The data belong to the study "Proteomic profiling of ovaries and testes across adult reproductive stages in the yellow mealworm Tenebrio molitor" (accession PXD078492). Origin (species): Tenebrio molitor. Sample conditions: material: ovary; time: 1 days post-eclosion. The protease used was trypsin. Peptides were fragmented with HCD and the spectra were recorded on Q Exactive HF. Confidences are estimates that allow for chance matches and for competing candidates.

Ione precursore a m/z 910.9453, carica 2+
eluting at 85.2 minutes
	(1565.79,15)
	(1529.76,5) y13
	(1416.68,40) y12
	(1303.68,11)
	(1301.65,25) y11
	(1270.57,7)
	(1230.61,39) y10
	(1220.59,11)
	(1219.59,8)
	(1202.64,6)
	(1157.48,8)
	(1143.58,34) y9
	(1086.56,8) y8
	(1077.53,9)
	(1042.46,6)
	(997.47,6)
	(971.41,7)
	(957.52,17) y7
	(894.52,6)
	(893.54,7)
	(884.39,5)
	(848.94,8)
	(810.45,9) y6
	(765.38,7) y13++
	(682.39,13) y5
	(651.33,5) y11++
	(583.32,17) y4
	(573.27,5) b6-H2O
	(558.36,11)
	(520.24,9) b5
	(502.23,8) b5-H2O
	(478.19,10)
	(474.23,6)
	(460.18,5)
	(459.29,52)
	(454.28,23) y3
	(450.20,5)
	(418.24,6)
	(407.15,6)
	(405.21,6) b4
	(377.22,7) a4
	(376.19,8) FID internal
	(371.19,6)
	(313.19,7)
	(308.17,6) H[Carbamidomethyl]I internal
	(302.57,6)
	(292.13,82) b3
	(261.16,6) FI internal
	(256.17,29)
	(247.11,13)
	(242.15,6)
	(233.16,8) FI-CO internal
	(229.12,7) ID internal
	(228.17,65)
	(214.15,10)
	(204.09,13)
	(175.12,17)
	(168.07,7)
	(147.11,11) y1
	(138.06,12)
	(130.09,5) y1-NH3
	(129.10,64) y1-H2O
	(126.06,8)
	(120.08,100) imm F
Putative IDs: {"SGFIDASGEFQVEH[Carbamidomethyl]IK": "more likely than not"}
Neutral mass: 1819.876 Da